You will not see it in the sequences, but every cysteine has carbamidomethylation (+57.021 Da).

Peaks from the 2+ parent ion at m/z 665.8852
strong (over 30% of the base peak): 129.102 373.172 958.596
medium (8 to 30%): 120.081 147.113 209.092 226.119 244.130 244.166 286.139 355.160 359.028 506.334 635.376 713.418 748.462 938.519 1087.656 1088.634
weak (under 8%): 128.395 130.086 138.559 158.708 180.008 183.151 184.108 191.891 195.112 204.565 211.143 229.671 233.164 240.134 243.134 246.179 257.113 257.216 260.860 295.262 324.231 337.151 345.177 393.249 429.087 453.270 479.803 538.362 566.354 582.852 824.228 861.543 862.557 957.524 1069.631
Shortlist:
1. DKEPLIELFVK, probability 0.99
PTMs: none
Chemical formula: C63H103N13O18
Theoretical neutral mass: 1329.7544 Da
Matched intensity: 72%
Bonds covered: 9 of 10
Protein match: Chloride intracellular channel protein 4 (CLIC4, Q9Y696)
Position in protein: 14-24
Observed mass: 1329.756 Da
Stretches of unproven order: D1-K2
Assignments:
* 958.596 = y8+
* 373.172 = b3+
* 129.102 = y1-H2O+
* 355.160 = b3-H2O+
* 226.119 = b2-H2O+
* 244.130 = b2+
* 120.081 = imm(F)
* 635.376 = y5+
* 506.334 = y4+
* 748.462 = y6+
* 147.113 = y1+
* 938.519 = b8+
* 566.354 = internal PLIEL
* 453.270 = internal EPLI
* 393.249 = y3+
* 861.543 = y7+
* 1069.631 = y9-H2O+
* 211.143 = internal PL
* 345.177 = a3+
* 130.086 = y1-NH3+
* 246.179 = y2+
* 243.134 = internal IE
* 479.803 = y8++
* 324.231 = internal PLI
* 183.151 = internal PL-CO

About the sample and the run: Biological source: Homo sapiens. Precursors were fragmented using HCD.